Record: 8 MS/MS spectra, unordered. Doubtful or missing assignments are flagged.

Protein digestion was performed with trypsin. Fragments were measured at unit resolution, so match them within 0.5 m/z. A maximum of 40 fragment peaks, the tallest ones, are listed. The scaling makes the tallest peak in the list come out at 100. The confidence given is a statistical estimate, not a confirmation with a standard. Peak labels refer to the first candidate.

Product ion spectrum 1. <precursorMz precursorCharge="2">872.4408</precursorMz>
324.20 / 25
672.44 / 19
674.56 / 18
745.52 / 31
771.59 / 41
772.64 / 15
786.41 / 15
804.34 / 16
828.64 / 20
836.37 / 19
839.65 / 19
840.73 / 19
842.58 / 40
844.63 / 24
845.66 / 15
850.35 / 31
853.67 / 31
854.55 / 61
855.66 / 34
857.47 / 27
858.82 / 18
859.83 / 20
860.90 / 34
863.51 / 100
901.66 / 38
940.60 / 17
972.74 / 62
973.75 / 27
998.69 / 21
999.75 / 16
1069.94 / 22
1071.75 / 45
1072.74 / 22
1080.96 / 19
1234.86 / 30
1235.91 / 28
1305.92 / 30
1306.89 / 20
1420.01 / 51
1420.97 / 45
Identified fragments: {"b(2)": 324.20, "b(5)": 672.44, "y(5)": 674.56, "y(6)": 745.52, "b(6)": 771.59, "b(6) isotope": 772.64, "b(7)": 842.58, "y(7)": 844.63, "y(7) isotope": 845.66, "y(8)": 901.66, "y(9)": 972.74, "y(9) isotope": 973.75, "b(9)": 998.69, "b(9) isotope": 999.75, "y(10)": 1071.75, "y(10) isotope": 1072.74, "y(11)": 1234.86, "y(11) isotope": 1235.91, "y(12)": 1305.92, "y(12) isotope": 1306.89, "y(13)": 1420.01, "y(13) isotope": 1420.97}
Interpretation: HWNAYVAGVAWALER selected as M+1 (very high, 99%)
Modified residues: none
Cleavages seen: 9 of 14

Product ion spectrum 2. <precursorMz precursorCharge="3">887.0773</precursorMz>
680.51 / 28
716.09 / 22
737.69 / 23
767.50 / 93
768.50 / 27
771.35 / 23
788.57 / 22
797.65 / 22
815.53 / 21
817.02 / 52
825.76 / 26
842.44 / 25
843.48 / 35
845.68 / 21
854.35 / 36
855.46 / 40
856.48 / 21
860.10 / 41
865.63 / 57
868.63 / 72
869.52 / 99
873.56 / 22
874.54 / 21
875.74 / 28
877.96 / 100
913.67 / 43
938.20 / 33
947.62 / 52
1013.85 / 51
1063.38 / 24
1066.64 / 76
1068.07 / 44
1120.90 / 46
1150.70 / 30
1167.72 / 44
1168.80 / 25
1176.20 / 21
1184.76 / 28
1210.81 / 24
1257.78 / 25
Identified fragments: {"y(6)": 680.51, "y(7)": 767.50, "y(7) isotope": 768.50, "b(15)-H2O++": 788.57, "b(15)++": 797.65, "b(16)++": 825.76, "y(17)++": 913.67, "y(19)++": 1013.85, "y(20)++": 1063.38, "y(10)": 1066.64, "y(21)++": 1120.90, "y(11)": 1167.72, "y(11) isotope": 1168.80, "y(22)++": 1184.76}
Interpretation: YGAQDVSIHDN(deam)GAYTGEISTAM(ox)LTK (moderate, 80%) or something else (very low, 20%)

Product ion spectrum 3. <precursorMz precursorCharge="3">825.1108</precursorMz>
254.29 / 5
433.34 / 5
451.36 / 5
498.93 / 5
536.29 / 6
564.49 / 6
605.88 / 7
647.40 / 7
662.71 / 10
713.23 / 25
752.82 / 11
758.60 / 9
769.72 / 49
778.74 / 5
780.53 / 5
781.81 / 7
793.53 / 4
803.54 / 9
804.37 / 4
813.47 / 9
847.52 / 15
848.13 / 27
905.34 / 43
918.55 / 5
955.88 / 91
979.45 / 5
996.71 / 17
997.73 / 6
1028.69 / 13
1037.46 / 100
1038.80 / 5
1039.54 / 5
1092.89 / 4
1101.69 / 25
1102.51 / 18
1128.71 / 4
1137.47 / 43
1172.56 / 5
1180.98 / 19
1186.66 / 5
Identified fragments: {"y(9)++": 498.93, "a(5)": 536.29, "b(5)": 564.49, "y(11)++": 605.88, "b(6)-H2O": 647.40, "y(12)++": 662.71, "y(13)++": 713.23, "y(21)+++": 758.60, "y(14)++": 769.72, "b(7)": 780.53, "y(16)++": 847.52, "y(17)++": 905.34, "b(9)-H2O": 918.55, "y(18)++": 955.88, "y(9)-NH3": 979.45, "y(9)": 996.71, "y(9) isotope": 997.73, "b(20)-H2O++ or y(19)-NH3++": 1028.69, "b(20)++ or y(19)++": 1037.46, "y(20)++ or b(21)++": 1101.69, "y(21)++": 1137.47, "y(22)++": 1180.98}
Interpretation: ISAQ(deam)YTDGVLTLTIPVAEEAKPR (moderate, 70%) or something else (very low, 30%)

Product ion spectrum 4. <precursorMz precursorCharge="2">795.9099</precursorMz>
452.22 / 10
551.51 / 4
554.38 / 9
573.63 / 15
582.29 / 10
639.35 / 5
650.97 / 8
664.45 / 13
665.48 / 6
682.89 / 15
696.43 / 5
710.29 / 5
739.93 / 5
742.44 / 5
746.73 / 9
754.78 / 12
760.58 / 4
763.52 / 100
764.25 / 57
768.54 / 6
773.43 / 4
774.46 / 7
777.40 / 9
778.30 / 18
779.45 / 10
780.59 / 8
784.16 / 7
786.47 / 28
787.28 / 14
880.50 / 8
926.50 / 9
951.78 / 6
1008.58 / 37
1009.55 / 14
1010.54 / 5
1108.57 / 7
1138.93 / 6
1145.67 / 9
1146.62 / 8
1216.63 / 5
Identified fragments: {"y(4)": 452.22, "y(5)": 551.51, "a(5)": 554.38, "y(11)++": 573.63, "b(5)": 582.29, "b(6)": 639.35, "y(6)": 664.45, "y(6) isotope": 665.48, "b(7)": 710.29, "y(7)": 779.45, "precursor-H2O++": 786.47, "y(8)": 880.50, "b(9)": 926.50, "y(10)": 1008.58, "y(10) isotope": 1009.55, "y(11)": 1145.67, "y(11) isotope": 1146.62, "y(12)": 1216.63}
Interpretation: LLM(ox)AHGATDIVGYGR selected as M+1 (very high, 99%)
Modified residues: oxidation on M3
Cleavages seen: 9 of 14

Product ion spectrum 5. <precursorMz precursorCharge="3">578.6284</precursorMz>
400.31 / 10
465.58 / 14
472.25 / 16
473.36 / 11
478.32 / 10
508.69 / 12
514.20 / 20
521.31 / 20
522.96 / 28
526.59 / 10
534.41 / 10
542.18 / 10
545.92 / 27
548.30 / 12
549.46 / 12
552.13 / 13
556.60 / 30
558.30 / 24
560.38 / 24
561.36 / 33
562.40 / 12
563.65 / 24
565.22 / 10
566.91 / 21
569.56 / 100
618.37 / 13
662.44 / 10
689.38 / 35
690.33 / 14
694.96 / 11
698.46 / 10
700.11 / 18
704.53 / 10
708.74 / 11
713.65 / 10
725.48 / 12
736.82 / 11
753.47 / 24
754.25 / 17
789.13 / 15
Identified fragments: {"b(4)": 400.31, "b(10)++": 522.96, "b(6) or b(11)++": 558.30, "y(5)": 618.37, "y(6)": 689.38, "y(6) isotope": 690.33, "b(13)++": 694.96}
Interpretation: DKVGGTC(cam)INVAC(cam)IPTK selected as M+1 (moderate, 70%) or something else (very low, 30%)

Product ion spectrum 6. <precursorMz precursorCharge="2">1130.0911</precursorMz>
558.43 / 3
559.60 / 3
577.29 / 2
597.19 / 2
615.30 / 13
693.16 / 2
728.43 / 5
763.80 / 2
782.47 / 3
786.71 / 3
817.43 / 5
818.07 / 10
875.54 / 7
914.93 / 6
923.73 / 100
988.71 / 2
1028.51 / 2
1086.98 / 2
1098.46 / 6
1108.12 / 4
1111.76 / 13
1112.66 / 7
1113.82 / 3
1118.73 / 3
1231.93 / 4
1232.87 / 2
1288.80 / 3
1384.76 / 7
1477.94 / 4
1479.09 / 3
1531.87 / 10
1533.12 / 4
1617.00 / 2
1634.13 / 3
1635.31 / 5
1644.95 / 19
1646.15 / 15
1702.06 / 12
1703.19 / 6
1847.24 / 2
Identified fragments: {"y(6)": 558.43, "y(7)": 615.30, "y(8)": 728.43, "b(8)": 782.47, "y(9)": 875.54, "y(18)++": 923.73, "y(10)": 988.71, "y(11)-NH3": 1118.73, "b(14)": 1384.76, "y(15)": 1477.94, "y(15) isotope": 1479.09, "b(15)": 1531.87, "y(16)": 1634.13, "b(16)": 1644.95, "b(16) isotope": 1646.15, "b(17)": 1702.06, "b(17) isotope": 1703.19}
Interpretation: AGVADPN(deam)RPTGSFLFLGPTGVGK (high, 90%)
Modified residues: deamidation on N7
Cleavages seen: 8 of 22
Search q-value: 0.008

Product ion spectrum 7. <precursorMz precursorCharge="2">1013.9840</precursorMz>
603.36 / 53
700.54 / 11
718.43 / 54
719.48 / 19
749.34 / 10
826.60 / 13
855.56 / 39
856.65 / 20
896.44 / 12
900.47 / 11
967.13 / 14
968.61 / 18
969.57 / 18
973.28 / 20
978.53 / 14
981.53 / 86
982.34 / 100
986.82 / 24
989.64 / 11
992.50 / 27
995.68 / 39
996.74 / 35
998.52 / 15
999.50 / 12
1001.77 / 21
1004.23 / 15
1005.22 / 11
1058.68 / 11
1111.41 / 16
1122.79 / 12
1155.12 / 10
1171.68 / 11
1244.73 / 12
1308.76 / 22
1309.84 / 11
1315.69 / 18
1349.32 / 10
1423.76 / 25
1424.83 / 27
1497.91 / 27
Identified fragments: {"y(5)": 603.36, "y(6)-H2O": 700.54, "y(6)": 718.43, "y(6) isotope": 719.48, "y(7)": 855.56, "y(7) isotope": 856.65, "y(15)++": 896.44, "y(8)": 968.61, "b(9)": 1058.68, "b(10)": 1171.68, "b(11)": 1308.76, "b(11) isotope": 1309.84, "y(11)": 1315.69, "b(12)": 1423.76, "b(12) isotope": 1424.83}
Interpretation: YAYEAIEM(ox)ALHDSEIVR selected as M+1 (high, 90%)
Modified residues: oxidation on M8
Cleavages seen: 6 of 16

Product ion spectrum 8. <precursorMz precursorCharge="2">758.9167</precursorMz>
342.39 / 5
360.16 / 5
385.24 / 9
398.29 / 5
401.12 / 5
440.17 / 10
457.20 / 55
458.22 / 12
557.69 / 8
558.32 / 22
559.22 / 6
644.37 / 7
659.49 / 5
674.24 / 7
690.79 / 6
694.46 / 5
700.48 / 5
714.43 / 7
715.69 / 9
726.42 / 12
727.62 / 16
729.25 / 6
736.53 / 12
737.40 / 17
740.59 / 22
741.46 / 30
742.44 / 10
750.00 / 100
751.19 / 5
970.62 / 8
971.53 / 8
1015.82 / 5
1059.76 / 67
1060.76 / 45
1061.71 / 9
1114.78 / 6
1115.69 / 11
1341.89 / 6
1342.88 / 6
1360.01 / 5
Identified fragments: {"b(3)": 342.39, "b(4)-NH3": 440.17, "b(4)": 457.20, "b(4) isotope": 458.22, "b(5) or y(5)": 558.32, "y(6)": 659.49, "y(7)-H2O or b(7)-H2O": 740.59, "b(7)-NH3 or y(7)-NH3": 741.46, "y(10)": 1059.76, "y(10) isotope": 1060.76}
Interpretation: RGQDTISVTGNVLR selected as M+1 (very high, 99%)
Modified residues: none
Cleavages seen: 3 of 13